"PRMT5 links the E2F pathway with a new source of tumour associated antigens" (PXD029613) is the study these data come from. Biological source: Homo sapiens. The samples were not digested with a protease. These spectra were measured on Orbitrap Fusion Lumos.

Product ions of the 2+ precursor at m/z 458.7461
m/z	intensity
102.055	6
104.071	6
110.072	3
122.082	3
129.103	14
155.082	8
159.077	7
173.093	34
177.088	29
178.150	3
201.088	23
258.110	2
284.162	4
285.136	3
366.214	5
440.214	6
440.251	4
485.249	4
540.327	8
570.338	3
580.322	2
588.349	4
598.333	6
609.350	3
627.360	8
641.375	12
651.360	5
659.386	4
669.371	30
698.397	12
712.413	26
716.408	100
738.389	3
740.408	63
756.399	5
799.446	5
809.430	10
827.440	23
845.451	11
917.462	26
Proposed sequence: AEGARIAASA
Probability correct: 0.99
Next best: none
PTMs: none | Elemental formula: C37H65N13O14 | Matched intensity: 79% | Cleavages seen: 9 of 9 | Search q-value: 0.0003 | From protein: Laminin subunit alpha-5 (LAMA5, O15230) | Position in protein: 53-62 | Observed mass: 915.478 Da
Ions assigned: imm E at 102.055, y(2)-H2O at 159.077, a(2) at 173.093, y(2) at 177.088, b(2) at 201.088, b(3) at 258.110, b(5) at 485.249, y(6)-H2O at 570.338, b(6)-H2O at 580.322, y(6) at 588.349, b(6) at 598.333, y(7)-H2O at 641.375, b(7)-H2O at 651.360, y(7) at 659.386, b(7) at 669.371, y(8)-H2O at 698.397, a(8) at 712.413, y(8) at 716.408, b(8) at 740.408, a(9) at 799.446, b(9)-H2O at 809.430, b(9) at 827.440, y(9) at 845.451